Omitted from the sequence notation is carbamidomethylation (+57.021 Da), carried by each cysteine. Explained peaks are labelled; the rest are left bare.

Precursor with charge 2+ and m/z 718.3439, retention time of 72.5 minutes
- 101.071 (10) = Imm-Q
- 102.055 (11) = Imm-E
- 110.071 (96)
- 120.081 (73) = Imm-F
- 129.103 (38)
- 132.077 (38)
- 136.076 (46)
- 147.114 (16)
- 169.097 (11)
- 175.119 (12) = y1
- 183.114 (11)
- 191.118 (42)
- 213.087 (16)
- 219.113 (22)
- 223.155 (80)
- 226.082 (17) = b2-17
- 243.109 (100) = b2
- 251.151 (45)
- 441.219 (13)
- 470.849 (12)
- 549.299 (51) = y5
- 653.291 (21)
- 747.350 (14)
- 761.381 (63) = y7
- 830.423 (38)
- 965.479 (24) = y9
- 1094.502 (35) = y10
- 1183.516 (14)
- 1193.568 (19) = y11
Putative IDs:
  NQVEGFPDSSTVR	99%
Modified residues: none; Elemental formula: C60H94N18O23; Precursor error: -0.5 ppm; Cleavages seen: 6 of 12

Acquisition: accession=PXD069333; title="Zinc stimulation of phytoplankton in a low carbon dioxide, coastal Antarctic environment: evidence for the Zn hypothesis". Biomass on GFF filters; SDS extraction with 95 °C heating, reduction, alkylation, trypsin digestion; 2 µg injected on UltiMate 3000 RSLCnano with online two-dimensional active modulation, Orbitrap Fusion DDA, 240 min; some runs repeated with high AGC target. The sample: organism: marine phytoplankton community (marine metagenome); material: seawater particulate biomass on GFF filter; setting: coastal Antarctic surface ocean, shipboard incubation. The peptides come from proteins digested with trypsin. Recorded on Orbitrap Fusion.